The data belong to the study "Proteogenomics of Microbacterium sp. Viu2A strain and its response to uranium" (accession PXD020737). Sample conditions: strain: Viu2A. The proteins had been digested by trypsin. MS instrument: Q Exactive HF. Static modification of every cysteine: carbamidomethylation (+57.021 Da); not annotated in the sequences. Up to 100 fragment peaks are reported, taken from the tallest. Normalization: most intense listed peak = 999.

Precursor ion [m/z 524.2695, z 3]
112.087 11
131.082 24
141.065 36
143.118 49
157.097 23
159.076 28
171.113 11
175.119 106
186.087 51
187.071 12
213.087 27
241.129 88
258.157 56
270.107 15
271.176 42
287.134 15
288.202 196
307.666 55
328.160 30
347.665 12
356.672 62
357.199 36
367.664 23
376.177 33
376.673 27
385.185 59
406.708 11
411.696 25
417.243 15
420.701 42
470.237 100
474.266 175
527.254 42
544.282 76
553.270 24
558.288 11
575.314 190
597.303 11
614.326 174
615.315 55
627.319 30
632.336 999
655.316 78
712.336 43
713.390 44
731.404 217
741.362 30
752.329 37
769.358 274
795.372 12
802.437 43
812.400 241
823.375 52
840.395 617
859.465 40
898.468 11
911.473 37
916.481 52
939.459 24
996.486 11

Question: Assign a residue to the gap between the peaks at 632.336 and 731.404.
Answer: The interval measures 99.068 and matches valine (V), residue mass 99.068.

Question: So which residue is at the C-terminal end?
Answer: Residue: arginine (R).

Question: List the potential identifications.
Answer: TRPDGQGGAVGTGELR (prob. 99%)

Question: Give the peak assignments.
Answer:
- imm. R-17, 112.087
- internal GT-28, 131.082
- internal GT-18, 141.065
- internal AV-28, 143.118
- internal VG, 157.097
- internal GT, 159.076
- internal AV, 171.113
- y1, 175.119
- internal GQ, 186.087
- internal GE, 187.071
- internal PD, 213.087
- b2-17, 241.129
- b2, 258.157
- internal PDG, 270.107
- y2-17, 271.176
- y2, 288.202
- y6-18^2, 307.666
- b6^2, 328.160
- b7-18^2, 347.665
- b7^2, 356.672
- y7-18^2, 357.199
- b8-18^2, 376.177
- b8-17^2, 376.673
- b8^2, 385.185
- b9-18^2, 411.696
- y3, 417.243
- b9^2, 420.701
- b4, 470.237
- y4, 474.266
- b5, 527.254
- y5-17, 558.288
- y5, 575.314
- y6-18, 614.326
- y6-17, 615.315
- a6, 627.319
- y6, 632.336
- b6, 655.316
- b7, 712.336
- y7-18, 713.390
- y7, 731.404
- a8, 741.362
- b8-17, 752.329
- b8, 769.358
- y8, 802.437
- a9, 812.400
- b9-17, 823.375
- b9, 840.395
- y9, 859.465
- y10-18, 898.468
- a10, 911.473
- y10, 916.481
- b10, 939.459
- b11, 996.486

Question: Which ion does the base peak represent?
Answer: It is y6 at m/z 632.336: the last 6 residues (GTGELR), charge 1+.

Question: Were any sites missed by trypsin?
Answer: None present.

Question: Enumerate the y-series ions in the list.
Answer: y1, y2, y3, y4, y5, y6, y7, y8, y9 and y10.